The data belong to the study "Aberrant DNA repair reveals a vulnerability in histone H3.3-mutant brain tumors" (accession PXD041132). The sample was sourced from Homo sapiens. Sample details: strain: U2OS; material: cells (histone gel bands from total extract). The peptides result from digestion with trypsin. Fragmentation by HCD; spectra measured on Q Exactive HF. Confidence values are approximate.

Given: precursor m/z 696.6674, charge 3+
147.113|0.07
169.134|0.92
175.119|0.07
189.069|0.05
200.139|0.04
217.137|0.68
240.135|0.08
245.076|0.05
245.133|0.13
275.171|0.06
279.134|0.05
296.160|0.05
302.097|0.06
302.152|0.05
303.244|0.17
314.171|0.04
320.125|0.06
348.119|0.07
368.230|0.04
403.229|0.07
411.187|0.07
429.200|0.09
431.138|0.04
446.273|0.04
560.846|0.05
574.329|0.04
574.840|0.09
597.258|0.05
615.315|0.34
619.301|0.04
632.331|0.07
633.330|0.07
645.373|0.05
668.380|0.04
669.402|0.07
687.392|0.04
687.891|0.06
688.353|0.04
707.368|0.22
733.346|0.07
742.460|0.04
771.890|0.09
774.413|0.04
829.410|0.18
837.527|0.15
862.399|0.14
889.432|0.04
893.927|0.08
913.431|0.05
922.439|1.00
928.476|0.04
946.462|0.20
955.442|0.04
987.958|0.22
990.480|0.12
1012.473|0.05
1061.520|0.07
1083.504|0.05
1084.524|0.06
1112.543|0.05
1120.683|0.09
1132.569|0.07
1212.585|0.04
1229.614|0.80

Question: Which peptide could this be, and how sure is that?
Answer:
1. LMGEDEK[Propionyl]PAAKENSEGAGAK (confidence 90%)

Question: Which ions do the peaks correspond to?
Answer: 147.113 is y1, 189.069 is int(MG), 200.139 is y2-H2O, 217.137 is a2, 240.135 is int(PAA), 245.076 is int(ED), 245.133 is b2, 275.171 is y3, 296.160 is int(EK[Propionyl]-H2O), 302.097 is int(GED), 302.152 is b3, 314.171 is int(EK[Propionyl]), 368.230 is int(PAAK), 403.229 is y5, 411.187 is int(DEK[Propionyl]-H2O), 429.200 is int(DEK[Propionyl]), 431.138 is int(GEDE), 615.315 is y13^2, 619.301 is y7, 707.368 is y14^2, 733.346 is y8, 771.890 is y15^2, 829.410 is y16^2, 862.399 is y9, 893.927 is y17^2, 913.431 is y18-H2O^2, 922.439 is y18^2, 987.958 is y19^2, 990.480 is y10, 1061.520 is y11, 1132.569 is y12, 1212.585 is y13-NH3, 1229.614 is y13

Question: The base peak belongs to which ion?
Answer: What appears at m/z 922.439 is y18^2, namely the last 18 residues (GEDEKPAAKENSEGAGAK), charge 2+.

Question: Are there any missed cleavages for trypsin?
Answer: missed=1; after K11.